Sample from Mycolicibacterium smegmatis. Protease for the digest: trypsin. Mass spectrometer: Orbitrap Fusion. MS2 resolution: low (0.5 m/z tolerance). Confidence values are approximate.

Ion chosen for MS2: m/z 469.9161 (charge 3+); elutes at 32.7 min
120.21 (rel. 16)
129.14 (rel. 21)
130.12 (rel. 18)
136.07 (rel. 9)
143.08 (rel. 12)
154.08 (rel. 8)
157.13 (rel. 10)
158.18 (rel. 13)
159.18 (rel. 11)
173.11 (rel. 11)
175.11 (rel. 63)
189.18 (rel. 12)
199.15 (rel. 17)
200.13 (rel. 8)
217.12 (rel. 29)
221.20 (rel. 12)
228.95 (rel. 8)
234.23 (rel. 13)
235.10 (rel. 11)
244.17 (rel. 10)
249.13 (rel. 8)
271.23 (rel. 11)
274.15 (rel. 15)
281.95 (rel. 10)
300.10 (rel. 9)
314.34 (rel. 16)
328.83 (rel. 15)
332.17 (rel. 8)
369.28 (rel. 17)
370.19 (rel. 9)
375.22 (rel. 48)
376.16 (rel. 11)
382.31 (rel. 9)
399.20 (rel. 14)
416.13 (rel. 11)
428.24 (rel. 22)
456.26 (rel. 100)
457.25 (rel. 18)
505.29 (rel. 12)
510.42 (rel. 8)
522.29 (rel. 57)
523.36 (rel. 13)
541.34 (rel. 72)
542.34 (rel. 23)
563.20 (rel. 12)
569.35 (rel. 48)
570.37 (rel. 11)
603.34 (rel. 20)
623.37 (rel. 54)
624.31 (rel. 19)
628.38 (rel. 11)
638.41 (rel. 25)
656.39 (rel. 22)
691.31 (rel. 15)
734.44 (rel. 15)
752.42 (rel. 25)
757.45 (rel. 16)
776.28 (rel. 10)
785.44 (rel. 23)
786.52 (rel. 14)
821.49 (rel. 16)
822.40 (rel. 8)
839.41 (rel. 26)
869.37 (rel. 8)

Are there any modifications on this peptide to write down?
Nope.

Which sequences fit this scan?
RQGGGISETFTVR
Posterior probability: 99%

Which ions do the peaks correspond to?
120.21 imm(F) | 129.14 a1 | 143.08 b2++ | 157.13 y1-H2O | 175.11 y1 | 274.15 y2 | 328.83 b7++ | 375.22 y3 | 376.16 y3 iso1 | 399.20 b4 | 428.24 a5 | 456.26 b5 | 457.25 b5 iso1 | 505.29 y9++ or y4-NH3 | 522.29 y4 | 523.36 y4 iso1 | 569.35 b6 | 570.37 b6 iso1 | 623.37 y5 | 624.31 y5 iso1 | 638.41 b7-H2O | 656.39 b7 | 752.42 y6 | 785.44 b8 | 786.52 b8 iso1 | 839.41 y7 | 869.37 b9-NH3

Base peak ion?
m/z 456.26 is due to b5, that is, the first 5 residues (RQGGG), charge 1+.